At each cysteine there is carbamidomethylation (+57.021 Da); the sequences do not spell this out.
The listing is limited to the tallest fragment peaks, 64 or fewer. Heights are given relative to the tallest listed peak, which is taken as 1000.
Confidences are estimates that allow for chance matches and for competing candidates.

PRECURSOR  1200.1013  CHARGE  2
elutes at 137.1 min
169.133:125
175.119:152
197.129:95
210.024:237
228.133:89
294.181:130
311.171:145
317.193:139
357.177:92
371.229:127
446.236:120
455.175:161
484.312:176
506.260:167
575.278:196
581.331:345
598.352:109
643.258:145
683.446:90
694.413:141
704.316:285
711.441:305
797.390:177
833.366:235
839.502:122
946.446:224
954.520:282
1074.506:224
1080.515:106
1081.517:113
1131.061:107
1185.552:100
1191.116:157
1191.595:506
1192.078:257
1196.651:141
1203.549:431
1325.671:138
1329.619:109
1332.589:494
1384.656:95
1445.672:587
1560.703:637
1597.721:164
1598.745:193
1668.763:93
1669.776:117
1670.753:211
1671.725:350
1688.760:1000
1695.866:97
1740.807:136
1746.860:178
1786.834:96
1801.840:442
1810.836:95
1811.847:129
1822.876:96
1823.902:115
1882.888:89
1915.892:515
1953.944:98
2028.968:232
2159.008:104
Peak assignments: 175.119 y1 +R | 317.193 y3 +AA | 446.236 y4 +E | 575.278 y5 +E | 704.316 y6 +E | 833.366 y7 +E | 946.446 y8 +L | 1074.506 y9 +Q | 1203.549 y10 +E | 1332.589 y11 +E | 1445.672 y12 +L | 1560.703 y13 +D | 1688.760 y14 +Q | 1801.840 y15 +I | 1915.892 y16 +N | 2028.968 y17 +L | 371.229 b3 +KLE | 484.312 b4 +L | 598.352 b5 +N | 711.441 b6 +I | 839.502 b7 +Q | 954.520 b8 +D | 1196.651 b10 +LE | 1695.866 b14 | 1953.944 b16 +EE | 1670.753 y14-H2O | 1671.725 y14-NH3 | 581.331 b5-NH3 | 694.413 b6-NH3 | 683.446 a6 | 1191.595 parent-NH3^2+ | 228.133 int. LN | 357.177 int. ELN
Assignment: KLELNIQDLEEQLEEEEAAR
Match probability: 0.99
Mods: none | Chemical formula: C101H167N27O40 | Intensity explained: 69% | Cleavages seen: 16 of 19

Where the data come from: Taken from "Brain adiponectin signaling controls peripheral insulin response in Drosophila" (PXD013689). The analysed material came from Drosophila melanogaster. The sample: material: whole larvae lysate; extract: anti-Myc immunoprecipitation. The protein sample was treated with trypsin for digestion. Recorded on Q Exactive.